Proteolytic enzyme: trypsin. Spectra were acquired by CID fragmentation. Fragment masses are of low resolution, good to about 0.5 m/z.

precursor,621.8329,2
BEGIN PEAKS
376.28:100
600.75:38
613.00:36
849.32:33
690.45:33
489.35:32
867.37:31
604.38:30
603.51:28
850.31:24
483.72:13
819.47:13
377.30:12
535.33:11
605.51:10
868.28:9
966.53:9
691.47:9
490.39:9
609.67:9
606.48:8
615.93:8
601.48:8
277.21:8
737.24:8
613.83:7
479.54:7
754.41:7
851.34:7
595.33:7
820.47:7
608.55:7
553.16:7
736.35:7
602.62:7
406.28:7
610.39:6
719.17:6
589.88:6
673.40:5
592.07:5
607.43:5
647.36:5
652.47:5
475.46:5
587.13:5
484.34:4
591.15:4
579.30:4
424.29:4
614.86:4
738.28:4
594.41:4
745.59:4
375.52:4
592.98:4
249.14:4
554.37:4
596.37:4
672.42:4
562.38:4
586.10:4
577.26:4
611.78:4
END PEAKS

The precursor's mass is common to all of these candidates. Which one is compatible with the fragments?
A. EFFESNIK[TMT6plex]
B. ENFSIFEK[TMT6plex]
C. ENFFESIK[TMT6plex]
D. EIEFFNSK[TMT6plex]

A, that is, EFFESNIK[TMT6plex]. The b and y ions that match come to 12 for A, 5 for B, 4 for C and 3 for D.

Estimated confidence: near certain
Matched peaks: 376.28 [y1] | 489.35 [y2] | 603.51 [y3] | 690.45 [y4] | 819.47 [y5] | 966.53 [y6] | 483.72 [y6^2] | 277.21 [b2] | 424.29 [b3] | 553.16 [b4] | 754.41 [b6] | 867.37 [b7] | 672.42 [y4-H2O] | 673.40 [y4-NH3] | 406.28 [b3-H2O] | 535.33 [b4-H2O] | 736.35 [b6-H2O] | 737.24 [b6-NH3] | 849.32 [b7-H2O] | 249.14 [a2] | 613.00 [p-H2O^2] | 377.30 [y1 iso1] | 490.39 [y2 iso1] | 691.47 [y4 iso1] | 738.28 [b6-NH3 iso1] | 820.47 [y5 iso1] | 868.28 [b7 iso1]